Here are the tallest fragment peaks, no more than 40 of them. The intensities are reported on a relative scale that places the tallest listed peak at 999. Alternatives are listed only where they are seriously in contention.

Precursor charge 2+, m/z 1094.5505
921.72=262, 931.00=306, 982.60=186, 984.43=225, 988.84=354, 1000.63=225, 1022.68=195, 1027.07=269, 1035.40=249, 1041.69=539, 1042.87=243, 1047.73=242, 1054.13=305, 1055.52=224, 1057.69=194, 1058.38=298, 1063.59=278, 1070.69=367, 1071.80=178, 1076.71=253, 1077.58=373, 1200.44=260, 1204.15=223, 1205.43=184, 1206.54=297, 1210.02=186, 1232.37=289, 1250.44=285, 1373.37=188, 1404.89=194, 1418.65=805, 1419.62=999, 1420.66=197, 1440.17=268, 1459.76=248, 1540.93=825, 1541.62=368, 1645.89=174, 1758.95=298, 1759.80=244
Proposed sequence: LVDLSNKPDWFTEVNPEGK [0.90]
Mods: none
Molecular formula: C99H150N24O32
Theoretical neutral mass: 2187.0848 Da
Matched intensity: 20%
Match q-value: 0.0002
Taxon: Ceratopteris richardii
Observed mass: 2187.086 Da
Labelled peaks:
- y16++, 931.00
- b9+, 982.60
- y17++, 988.84
- y10+, 1206.54
- y12+, 1418.65
- b15+, 1758.95
- b15+ isotope, 1759.80

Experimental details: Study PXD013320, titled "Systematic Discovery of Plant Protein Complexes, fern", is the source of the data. The biological source of the sample is Ceratopteris richardii. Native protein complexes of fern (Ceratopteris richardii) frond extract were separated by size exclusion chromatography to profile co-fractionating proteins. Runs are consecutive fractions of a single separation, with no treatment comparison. Sample conditions: run type: fraction series; material: frond extract; extract: native extract, size exclusion chromatography. The digesting enzyme was trypsin. The mass spectrometer used for acquisition was Orbitrap Fusion. Fragment m/z values are accurate only to about 0.5.